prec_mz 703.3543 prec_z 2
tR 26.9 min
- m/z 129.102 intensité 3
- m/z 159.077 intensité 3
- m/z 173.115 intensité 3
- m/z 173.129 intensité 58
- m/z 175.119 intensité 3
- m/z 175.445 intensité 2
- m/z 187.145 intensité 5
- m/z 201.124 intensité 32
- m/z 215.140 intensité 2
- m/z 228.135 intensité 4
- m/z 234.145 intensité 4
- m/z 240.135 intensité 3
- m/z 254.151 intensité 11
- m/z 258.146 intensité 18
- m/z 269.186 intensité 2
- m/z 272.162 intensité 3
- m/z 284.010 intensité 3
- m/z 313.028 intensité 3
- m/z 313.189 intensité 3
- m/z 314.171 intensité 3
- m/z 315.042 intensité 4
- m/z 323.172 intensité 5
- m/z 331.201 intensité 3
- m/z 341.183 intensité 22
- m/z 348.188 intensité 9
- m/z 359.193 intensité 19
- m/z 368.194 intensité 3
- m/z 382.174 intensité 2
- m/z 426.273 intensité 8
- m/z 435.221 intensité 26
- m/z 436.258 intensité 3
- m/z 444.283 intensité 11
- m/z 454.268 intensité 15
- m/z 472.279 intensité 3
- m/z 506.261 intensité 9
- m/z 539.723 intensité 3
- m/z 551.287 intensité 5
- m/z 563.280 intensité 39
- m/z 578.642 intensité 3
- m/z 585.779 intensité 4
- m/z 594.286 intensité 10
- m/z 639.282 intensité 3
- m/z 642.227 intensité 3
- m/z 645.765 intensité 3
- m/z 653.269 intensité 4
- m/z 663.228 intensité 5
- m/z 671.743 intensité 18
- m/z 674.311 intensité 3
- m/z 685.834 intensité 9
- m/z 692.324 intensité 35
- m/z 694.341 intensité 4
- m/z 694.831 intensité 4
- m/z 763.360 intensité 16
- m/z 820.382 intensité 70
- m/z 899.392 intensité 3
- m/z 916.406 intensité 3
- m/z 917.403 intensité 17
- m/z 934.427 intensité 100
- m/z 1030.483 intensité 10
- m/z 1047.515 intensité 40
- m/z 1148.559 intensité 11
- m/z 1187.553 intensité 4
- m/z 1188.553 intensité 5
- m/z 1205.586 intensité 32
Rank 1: SLGTLNGAEGASNSK (0.99)
Modifications: none | Chemical formula: C56H96N18O24 | Mass error: +6.8 ppm | Explained intensity: 86% | Organism: Homo sapiens | Neutral mass: 1404.694 Da
Matched peaks:
129.10  y1-H2O
159.08  int(GT)
173.13  a2
187.15  int(TL-CO)
201.12  b2
215.14  int(TL)
228.14  int(LN)
234.15  y2
240.14  b3-H2O
254.15  int(LGT-H2O)
258.15  b3
272.16  int(LGT)
331.20  a4
341.18  b4-H2O
348.19  y3
359.19  b4
435.22  y4
444.28  a5
454.27  b5-H2O
472.28  b5
506.26  y5
563.28  y6
594.29  y13-H2O^2
674.31  y7-H2O
692.32  y7
694.34  parent-H2O^2
694.83  parent-NH3^2
763.36  y8
820.38  y9
916.41  y10-H2O
917.40  y10-NH3
934.43  y10
1030.48  y11-NH3
1047.52  y11
1148.56  y12
1188.55  y13-NH3
1205.59  y13

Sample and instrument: The sample was sourced from Homo sapiens. How were the ions fragmented? By HCD.